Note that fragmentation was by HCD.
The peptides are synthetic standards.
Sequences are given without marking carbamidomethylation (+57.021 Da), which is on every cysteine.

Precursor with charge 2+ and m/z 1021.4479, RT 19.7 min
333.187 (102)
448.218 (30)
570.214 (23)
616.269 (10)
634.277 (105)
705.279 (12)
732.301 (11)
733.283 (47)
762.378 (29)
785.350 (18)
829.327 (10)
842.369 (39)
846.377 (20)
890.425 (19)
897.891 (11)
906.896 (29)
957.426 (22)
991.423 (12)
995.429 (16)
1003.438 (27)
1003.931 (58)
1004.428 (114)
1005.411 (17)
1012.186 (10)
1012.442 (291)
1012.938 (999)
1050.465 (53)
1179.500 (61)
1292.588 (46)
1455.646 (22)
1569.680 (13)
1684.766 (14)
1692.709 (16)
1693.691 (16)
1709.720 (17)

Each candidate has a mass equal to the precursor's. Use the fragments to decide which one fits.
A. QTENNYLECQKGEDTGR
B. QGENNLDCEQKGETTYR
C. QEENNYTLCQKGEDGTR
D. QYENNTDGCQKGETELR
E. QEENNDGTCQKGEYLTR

A
Matches among the b and y ions: 15 for A, 1 for B, 8 for C, 2 for D and 1 for E.

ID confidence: 99%
Peak assignments: 333.187: y3, 448.218: y4, 570.214: b5-NH3, 616.269: y6-H2O, 634.277: y6, 732.301: b6-H2O, 733.283: b6-NH3, 762.378: y7, 785.350: y13++, 842.369: y14++, 846.377: b7-NH3, 890.425: y8, 897.891: y15-H2O++, 906.896: y15++, 957.426: y16++, 1012.442: precursor-H2O++, 1012.938: precursor-NH3++, 1050.465: y9, 1179.500: y10, 1292.588: y11, 1455.646: y12, 1569.680: y13, 1692.709: b14-NH3, 1709.720: b14